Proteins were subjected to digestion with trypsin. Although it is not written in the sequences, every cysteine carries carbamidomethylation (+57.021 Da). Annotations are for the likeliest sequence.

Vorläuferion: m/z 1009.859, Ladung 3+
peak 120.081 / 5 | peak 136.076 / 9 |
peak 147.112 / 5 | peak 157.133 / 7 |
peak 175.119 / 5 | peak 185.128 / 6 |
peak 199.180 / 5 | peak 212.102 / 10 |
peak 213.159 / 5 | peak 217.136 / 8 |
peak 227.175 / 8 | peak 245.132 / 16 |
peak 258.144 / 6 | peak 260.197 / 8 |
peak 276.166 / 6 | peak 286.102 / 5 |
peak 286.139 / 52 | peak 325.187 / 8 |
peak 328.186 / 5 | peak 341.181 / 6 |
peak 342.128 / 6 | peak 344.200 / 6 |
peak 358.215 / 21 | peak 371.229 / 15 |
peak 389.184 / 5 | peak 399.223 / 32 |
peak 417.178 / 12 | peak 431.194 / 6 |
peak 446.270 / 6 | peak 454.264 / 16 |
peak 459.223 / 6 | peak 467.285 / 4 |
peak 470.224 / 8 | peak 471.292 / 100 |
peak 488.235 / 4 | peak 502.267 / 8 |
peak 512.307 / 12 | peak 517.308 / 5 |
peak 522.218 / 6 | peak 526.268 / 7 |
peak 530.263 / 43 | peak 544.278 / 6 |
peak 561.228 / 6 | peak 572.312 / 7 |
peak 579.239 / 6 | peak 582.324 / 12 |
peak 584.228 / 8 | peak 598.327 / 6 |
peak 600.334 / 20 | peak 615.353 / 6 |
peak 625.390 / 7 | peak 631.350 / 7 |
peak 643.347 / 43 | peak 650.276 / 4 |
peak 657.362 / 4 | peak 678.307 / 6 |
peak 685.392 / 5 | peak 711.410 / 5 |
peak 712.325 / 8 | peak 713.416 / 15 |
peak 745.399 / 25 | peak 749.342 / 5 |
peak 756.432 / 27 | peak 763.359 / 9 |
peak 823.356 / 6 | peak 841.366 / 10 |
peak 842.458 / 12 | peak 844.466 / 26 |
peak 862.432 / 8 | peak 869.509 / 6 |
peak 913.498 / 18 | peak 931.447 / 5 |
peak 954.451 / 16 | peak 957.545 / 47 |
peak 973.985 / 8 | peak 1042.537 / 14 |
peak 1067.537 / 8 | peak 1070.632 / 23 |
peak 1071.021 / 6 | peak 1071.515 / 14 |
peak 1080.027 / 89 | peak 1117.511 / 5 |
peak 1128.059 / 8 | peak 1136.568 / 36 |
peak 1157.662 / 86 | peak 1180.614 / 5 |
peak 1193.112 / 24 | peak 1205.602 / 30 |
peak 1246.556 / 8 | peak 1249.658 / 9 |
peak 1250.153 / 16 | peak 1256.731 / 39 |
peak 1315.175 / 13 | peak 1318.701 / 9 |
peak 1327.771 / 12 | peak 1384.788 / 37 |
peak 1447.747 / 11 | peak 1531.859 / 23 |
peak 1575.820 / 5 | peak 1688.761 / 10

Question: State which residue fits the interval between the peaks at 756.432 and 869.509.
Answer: The gap is 113.077, which matches leucine or isoleucine (L/I), residue mass 113.084.

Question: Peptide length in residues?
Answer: 26 residues.

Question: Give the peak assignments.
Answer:
| m/z | ion |
|---|---|
| 147.112 | y1 +K |
| 260.197 | y2 +L |
| 471.292 | y4 +PN |
| 600.334 | y5 +E |
| 713.416 | y6 +I |
| 842.458 | y7 +E |
| 913.498 | y8 +A |
| 1042.537 | y9 +E |
| 1205.602 | y10 +Y |
| 1575.820 | y13 +KEI |
| 973.985 | y16 2+ +ENQ |
| 1080.027 | y18 2+ +PD |
| 1136.568 | y19 2+ +L |
| 1193.112 | y20 2+ +L |
| 1249.658 | y21 2+ +I |
| 1315.175 | y22 2+ +M |
| 286.139 | b3 +ADV |
| 399.223 | b4 +I |
| 530.263 | b5 +M |
| 643.347 | b6 +I |
| 756.432 | b7 +L |
| 869.509 | b8 +L |
| 454.264 | y4-NH3 |
| 582.324 | y5-H2O |
| 1071.021 | y18-H2O 2+ |
| 1071.515 | y18-NH3 2+ |
| 1128.059 | y19-NH3 2+ |
| 258.144 | a3 |
| 371.229 | a4 |
| 502.267 | a5 |
| 615.353 | a6 |
| 199.180 | int. IL-CO |
| 212.102 | int. PN |
| 213.159 | int. VI |
| 217.136 | int. IM-CO |
| 227.175 | int. IL |
| 245.132 | int. IM |
| 325.187 | int. PNL |
| 328.186 | int. DVI |
| 342.128 | int. PDE |
| 344.200 | int. VIM |
| 358.215 | int. IMI |
| 459.223 | int. DVIM |
| 584.228 | int. PDENQ |
| 712.325 | int. PDENQK |
| 136.076 | immonium Y |
| 1250.153 | y21 2+ iso1 |

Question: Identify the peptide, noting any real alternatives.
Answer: ADVIMILLPDENQKEIYEAEIEPNLK
Estimated probability: 0.99
Lower-ranked matches: n/a

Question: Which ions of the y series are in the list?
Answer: y1, y2, y4, y5, y6, y7, y8, y9, y10, y13, y16, y18, y19, y20, y21 and y22.

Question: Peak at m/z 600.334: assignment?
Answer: The annotation at m/z 600.334 is y5, which stands for the last 5 residues (EPNLK), charge 1+.

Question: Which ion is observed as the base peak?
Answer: You are looking at y4 at m/z 471.292, which corresponds to the last 4 residues (PNLK), charge 1+.

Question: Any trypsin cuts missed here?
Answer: 1: after K14.